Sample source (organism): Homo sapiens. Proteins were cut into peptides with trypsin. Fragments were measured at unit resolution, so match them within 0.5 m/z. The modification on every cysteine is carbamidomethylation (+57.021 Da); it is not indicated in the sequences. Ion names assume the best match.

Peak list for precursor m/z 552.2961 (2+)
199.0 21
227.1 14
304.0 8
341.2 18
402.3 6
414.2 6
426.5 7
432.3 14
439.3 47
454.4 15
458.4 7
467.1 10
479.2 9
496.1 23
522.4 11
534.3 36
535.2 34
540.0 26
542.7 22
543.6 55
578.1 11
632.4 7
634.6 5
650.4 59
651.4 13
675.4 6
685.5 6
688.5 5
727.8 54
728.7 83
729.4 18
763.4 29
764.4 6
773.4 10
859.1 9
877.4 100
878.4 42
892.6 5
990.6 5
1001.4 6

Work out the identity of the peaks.
432.3 -> y3+, 650.4 -> y4+, 763.4 -> y5+, 877.4 -> y6+, 439.3 -> y6++, 990.6 -> y7+, 496.1 -> y7++, 227.1 -> b2+, 341.2 -> b3+, 454.4 -> b4+, 414.2 -> y3-H2O+, 632.4 -> y4-H2O+, 543.6 -> parent-H2O++, 651.4 -> y4+ isotope, 764.4 -> y5+ isotope, 878.4 -> y6+ isotope

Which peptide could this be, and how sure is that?
LLNIW[Dioxidation]QER - 90%

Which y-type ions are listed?
y3, y4, y5, y6 and y7.

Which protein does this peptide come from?
Regulation of nuclear pre-mRNA domain-containing protein 1B (RPRD1B, Q9NQG5), residues 107 to 114.

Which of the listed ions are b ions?
b2, b3 and b4.

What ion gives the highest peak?
The peak at m/z 877.4 is the ion y6+, which here means the last 6 residues (NIWQER), charge 1+.